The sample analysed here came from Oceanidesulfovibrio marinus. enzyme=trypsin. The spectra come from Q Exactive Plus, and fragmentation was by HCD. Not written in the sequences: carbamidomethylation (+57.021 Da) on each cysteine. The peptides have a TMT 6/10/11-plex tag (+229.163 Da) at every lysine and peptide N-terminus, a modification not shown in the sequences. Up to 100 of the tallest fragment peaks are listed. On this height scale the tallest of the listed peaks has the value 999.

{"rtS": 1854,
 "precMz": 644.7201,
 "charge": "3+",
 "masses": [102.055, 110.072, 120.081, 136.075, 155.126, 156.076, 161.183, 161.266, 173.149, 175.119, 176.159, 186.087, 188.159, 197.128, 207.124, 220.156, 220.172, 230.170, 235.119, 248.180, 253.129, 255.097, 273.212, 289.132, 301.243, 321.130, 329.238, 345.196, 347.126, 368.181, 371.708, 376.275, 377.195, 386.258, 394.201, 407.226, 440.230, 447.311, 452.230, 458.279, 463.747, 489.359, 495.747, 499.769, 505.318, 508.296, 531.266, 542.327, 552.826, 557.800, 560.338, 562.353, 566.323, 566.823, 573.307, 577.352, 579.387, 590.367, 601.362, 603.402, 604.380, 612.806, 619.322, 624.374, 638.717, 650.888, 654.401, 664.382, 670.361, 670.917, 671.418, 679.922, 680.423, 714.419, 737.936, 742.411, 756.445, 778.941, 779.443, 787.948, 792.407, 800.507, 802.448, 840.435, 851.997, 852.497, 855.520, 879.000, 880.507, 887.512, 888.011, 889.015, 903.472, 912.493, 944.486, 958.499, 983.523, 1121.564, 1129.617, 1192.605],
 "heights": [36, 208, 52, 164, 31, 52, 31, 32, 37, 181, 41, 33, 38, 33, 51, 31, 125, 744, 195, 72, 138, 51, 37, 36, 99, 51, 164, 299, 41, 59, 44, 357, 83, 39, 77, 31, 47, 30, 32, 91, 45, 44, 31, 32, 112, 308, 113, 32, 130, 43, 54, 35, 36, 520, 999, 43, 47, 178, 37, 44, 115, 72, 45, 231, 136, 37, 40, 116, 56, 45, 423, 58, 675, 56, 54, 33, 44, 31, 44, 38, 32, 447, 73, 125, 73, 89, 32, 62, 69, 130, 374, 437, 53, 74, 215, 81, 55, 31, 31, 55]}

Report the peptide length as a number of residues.
The peptide has 10 residues.

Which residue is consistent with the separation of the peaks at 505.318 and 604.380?
Between the peaks lies a gap of 99.062, matching valine (V), for which the residue mass is 99.068.

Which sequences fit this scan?
VEDW[Oxidation]KPVVEK
Certainty: fairly confident, 90%

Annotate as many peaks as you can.
y(1) 376.275
y(2) 505.318
y(3) 604.380
y(5) 800.507
y(6)²⁺ 579.387
y(7)²⁺ 680.423
y(8)²⁺ 737.936
b(1) 329.238
b(2) 458.279
b(3) 573.307
b(5)²⁺ 566.823
b(8)²⁺ 714.419
b(9)²⁺ 778.941
y(7)-H2O²⁺ 671.418
a(1) 301.243
precursor-H2O³⁺ 638.717
E immonium 102.055
intact tag 230.170
b(9)²⁺ M+1 779.443

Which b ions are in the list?
b1, b2, b3, b5, b8 and b9.

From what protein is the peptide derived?
Tripartite tricarboxylate transporter substrate binding protein (DQK91_02530, A0A6P1ZLY3), residues 304 to 313.

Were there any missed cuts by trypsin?
No missed sites.